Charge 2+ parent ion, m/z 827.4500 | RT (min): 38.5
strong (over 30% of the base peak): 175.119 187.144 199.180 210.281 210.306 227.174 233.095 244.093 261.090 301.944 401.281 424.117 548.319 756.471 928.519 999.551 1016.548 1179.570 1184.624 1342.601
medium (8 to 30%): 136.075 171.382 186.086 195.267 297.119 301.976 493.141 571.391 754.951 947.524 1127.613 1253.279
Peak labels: 175.119 y1+ +R, 401.281 y3+ +LL, 571.391 y5+ +GL, 756.471 y7+ +NA, 928.519 y9+ +GD, 999.551 y10+ +A, 1127.613 y11+ +Q, 1184.624 y12+ +G, 227.174 b2+ +LL, 199.180 a2+, 244.093 int AGD
Matches:
1) LLDQGQAGDNAGLLLR, probability 99%
Calculated mass: 1652.8846 Da | Precursor error: +0.5 ppm | Explained intensity: 40% | Bonds covered: 9 of 15 | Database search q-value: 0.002 | Species: Rhizopus oryzae | Order not fixed by the main ion series: D3-Q4, G8-D9, N10-A11, G12-L13

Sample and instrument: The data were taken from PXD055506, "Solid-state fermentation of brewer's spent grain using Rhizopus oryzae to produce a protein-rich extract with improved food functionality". Organisms in this study: Hordeum vulgare and Rhizopus arrhizus. Experimental condition: treatment: solid-state fermentation with Rhizopus oryzae. Enzyme used for proteolysis: trypsin. Instrument and fragmentation method: Q Exactive HF, HCD.